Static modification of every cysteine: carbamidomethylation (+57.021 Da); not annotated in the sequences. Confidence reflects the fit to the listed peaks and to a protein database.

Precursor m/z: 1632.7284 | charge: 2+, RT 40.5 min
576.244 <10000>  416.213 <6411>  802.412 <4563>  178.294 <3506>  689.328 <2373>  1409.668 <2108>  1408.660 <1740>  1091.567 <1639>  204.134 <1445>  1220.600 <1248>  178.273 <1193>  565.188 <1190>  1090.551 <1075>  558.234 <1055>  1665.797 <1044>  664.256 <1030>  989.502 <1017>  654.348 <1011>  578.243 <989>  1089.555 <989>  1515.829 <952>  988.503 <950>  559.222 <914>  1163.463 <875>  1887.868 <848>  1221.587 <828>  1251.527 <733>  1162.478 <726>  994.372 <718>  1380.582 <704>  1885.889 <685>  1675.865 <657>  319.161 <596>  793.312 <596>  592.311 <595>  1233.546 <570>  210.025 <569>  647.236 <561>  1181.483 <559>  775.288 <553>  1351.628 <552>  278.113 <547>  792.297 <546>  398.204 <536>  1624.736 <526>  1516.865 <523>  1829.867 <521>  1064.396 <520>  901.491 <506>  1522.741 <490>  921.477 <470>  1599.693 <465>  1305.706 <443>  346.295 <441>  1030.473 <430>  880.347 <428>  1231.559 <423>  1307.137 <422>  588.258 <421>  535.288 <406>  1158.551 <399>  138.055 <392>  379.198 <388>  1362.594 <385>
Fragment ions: y2 204.134 | y3 319.161 | y4 416.213 | y5 576.244 | y6 689.328 | y7 802.412 | y9 988.503 | y10 1089.555 | y11 1220.600 | y13 1408.660 | y16 1665.797 | y18 1885.889 | b2 278.113 | b5 565.188 | b6 664.256 | b9 994.372 | y4-H2O 398.204 | y5-H2O 558.234 | y5-NH3 559.222 | b6-NH3 647.236 | b7-NH3 775.288 | y9 isotope 989.502 | y10 isotope 1090.551 | y13 isotope 1409.668
Best hit: NYDGDVQSDSVAQGYGSLGMMTSVLICPDGK
Certainty: almost certain, 99%
Mods: only the fixed ones | Molecular formula: C136H214N36O51S3 | Monoisotopic mass: 3263.4421 Da | Error: +0.1 ppm | Cleavages seen: 16 of 30 | From protein: Isocitrate dehydrogenase [NADP] cytoplasmic (Idh1, O88844) | Species: Mus musculus | Precursor neutral mass: 3263.442 Da | Order not fixed by the main ion series: N1-Y2, D3-D5, Q7-D9, S10-Q13, G14-Y15, G16-L18, G19-M20, S23-V24, G30-K31

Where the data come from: The specimen is from Mus musculus. Recorded for this sample: material: chromatoid body from testis; genotype: Smg6 germ-cell conditional knockout (Ngn3-Cre); extract: DDX4 immunoprecipitation (chromatoid body isolation). Protein cleavage by trypsin. Acquisition: HCD on LTQ Orbitrap Elite.